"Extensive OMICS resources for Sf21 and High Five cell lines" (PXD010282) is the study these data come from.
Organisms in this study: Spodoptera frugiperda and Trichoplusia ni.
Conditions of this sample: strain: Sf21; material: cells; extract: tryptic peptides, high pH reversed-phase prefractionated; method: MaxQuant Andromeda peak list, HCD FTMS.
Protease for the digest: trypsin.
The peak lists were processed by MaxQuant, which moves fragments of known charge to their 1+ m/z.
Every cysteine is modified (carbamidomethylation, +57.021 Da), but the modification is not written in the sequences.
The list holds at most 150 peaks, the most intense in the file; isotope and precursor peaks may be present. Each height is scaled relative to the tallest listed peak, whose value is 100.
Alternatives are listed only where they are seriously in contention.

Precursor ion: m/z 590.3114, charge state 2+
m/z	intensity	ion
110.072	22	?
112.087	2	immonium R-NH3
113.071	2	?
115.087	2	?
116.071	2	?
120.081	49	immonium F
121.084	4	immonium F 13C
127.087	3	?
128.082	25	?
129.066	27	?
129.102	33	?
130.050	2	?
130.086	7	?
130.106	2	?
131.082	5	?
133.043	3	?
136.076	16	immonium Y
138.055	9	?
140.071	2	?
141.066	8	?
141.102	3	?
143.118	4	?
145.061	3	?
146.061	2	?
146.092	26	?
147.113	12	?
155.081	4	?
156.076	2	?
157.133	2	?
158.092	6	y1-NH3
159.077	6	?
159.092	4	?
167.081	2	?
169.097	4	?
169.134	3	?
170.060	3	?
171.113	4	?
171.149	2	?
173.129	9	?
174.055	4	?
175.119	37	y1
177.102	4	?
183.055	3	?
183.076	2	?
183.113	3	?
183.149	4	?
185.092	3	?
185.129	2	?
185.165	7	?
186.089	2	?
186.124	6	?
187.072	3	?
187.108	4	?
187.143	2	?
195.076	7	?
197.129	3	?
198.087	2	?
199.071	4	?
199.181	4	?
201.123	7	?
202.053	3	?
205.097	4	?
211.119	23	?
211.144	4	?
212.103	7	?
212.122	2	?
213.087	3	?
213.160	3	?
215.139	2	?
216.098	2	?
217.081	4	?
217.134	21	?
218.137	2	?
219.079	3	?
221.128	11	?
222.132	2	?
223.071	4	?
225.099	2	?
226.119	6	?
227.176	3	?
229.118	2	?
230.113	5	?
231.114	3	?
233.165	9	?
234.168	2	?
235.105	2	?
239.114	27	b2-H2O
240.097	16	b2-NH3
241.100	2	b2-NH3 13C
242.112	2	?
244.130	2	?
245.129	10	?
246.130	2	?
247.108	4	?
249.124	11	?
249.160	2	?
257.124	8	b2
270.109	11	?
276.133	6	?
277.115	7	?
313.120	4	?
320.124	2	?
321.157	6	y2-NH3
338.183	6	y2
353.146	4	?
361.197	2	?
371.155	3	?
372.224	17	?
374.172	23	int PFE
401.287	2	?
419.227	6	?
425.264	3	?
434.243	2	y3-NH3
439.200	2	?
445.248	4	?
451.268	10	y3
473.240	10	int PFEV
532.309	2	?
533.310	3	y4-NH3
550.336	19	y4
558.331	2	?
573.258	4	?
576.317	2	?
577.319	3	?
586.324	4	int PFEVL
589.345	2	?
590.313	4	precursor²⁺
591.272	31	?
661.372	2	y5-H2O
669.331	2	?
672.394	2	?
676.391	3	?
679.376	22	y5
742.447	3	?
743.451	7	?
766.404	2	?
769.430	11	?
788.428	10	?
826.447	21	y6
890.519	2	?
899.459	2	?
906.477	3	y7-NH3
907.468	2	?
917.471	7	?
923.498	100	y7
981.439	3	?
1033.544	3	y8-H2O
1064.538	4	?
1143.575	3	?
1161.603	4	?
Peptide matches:
- QQPFEVLYR	secure
Mods: none
Chemical formula: C55H82N14O15
Precursor error: -0.1 ppm
Observed mass: 1178.608 Da
Cleavage: one end was not made by the enzyme
Residues the ladder does not order: none